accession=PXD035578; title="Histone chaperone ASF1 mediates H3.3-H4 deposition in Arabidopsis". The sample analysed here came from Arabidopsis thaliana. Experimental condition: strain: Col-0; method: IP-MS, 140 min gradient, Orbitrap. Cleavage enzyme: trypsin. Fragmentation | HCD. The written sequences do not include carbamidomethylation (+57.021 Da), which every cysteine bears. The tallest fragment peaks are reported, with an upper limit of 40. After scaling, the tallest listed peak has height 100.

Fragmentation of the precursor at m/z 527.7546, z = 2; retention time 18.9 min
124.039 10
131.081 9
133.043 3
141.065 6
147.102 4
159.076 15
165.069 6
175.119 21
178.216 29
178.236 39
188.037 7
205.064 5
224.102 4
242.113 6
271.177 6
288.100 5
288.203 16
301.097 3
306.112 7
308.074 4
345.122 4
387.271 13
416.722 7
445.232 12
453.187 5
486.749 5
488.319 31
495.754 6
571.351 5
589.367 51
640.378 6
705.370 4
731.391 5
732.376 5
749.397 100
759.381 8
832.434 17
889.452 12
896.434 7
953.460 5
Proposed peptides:
  TGM[+15.9949]CTTVLR [0.99]
Modified residues: oxidation on M3
Mass error: -0.1 ppm
Explained intensity: 70%
Bond coverage: 8 of 8
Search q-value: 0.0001
Stretches of unproven order: none
Fragment matches:
y6	749.397
y5	589.367
y4	488.319
y1	175.119
y7-CH4SO	832.434
y2	288.203
b2	159.076
y3	387.271
y8-CH4SO	889.452
a2	131.081
b3	306.112
y7	896.434
p-CH4SO^2	495.754
b2-H2O	141.065
b3-CH4SO	242.113
y2-NH3	271.177
internal GM[+15.9949]	205.064
b3-H2O	288.100
y6-H2O	731.391
y6-NH3	732.376
y5-H2O	571.351
y8	953.460
internal M[+15.9949]C	308.074
imm. C(cam)	133.043